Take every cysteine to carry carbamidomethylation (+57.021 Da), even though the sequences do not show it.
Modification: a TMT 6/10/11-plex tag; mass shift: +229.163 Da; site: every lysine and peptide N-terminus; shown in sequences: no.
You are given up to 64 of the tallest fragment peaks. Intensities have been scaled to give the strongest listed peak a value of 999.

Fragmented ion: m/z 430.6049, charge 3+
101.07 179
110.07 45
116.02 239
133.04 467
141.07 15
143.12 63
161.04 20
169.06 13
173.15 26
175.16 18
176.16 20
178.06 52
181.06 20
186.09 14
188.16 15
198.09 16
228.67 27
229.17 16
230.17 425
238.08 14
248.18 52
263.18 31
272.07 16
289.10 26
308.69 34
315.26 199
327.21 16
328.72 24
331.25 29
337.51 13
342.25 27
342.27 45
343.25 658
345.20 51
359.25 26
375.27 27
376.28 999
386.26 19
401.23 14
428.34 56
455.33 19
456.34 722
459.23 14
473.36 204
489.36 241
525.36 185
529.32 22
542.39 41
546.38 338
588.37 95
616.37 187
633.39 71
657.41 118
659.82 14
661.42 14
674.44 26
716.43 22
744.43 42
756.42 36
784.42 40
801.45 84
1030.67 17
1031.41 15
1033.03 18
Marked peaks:
* 101.07 = immonium Q
* 133.04 = immonium C(cam)
* 186.09 = internal QG
* 230.17 = intact tag
* 289.10 = internal CQ
* 315.26 = a1
* 343.25 = b1
* 359.25 = y1-NH3
* 376.28 = y1
* 428.34 = a2
* 456.34 = b2
* 489.36 = y2
* 546.38 = y3
* 588.37 = a3
* 616.37 = b3
* 657.41 = y4-NH3
* 674.44 = y4
* 716.43 = a4
* 744.43 = b4
* 784.42 = b5-NH3
* 801.45 = b5
Match: ILCQGLK
Assignment confidence: 80%
Other possibilities: IICQGIK, 20%
Neutral mass: 1288.793 Da

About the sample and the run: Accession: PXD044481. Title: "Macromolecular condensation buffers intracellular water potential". The material is from Mus musculus. Primary mouse lung fibroblasts were adapted for two weeks to different temperatures and medium osmolarities to study proteome and phosphoproteome adaptation to changes in water potential. Ten samples (five conditions in duplicate) were TMT-labelled, pooled and fractionated. Conditions of this sample: material: primary lung fibroblasts; tmt channels: control, hypoosmotic, hyperosmotic, low temperature, high temperature (duplicates) mixed in one run. The proteins underwent trypsin digestion. Fragment spectra were generated by HCD and measured on Q Exactive.